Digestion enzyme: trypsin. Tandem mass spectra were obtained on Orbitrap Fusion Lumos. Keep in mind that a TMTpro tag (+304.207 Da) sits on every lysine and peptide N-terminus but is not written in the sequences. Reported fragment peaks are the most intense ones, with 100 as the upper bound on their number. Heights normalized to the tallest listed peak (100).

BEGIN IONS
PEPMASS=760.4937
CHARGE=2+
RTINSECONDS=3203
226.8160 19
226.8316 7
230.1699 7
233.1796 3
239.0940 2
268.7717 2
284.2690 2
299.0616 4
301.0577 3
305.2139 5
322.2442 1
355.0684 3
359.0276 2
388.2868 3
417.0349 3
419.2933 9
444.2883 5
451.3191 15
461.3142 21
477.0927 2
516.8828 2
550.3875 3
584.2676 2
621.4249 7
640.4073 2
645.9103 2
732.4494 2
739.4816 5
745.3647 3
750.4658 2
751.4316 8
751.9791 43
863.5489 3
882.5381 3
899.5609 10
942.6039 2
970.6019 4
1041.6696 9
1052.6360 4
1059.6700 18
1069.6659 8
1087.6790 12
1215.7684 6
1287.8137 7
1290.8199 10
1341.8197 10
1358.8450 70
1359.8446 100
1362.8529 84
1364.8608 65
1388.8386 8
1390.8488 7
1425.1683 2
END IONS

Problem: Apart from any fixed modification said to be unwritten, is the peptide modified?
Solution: No.

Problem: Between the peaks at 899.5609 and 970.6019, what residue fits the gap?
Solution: Subtraction gives 71.0410, which matches the residue mass of alanine (A) (71.0371).

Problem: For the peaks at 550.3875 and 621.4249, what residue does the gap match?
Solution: The gap comes to 71.0374. The residue that fits is alanine (A), residue mass 71.0371.

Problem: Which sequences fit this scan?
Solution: RPVLEAVK [very strong]

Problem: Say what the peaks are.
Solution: y1+ at 451.3191, y2+ at 550.3875, y3+ at 621.4249, y4+ at 750.4658, y5+ at 863.5489, y7+ at 1059.6700, b1+ at 461.3142, b5+ at 899.5609, b6+ at 970.6019, b7+ at 1069.6659, y4-H2O+ at 732.4494, y7-H2O+ at 1041.6696, b3-NH3+ at 640.4073, b5-NH3+ at 882.5381, b7-NH3+ at 1052.6360, a6+ at 942.6039, p-NH3++ at 751.9791, whole tag at 305.2139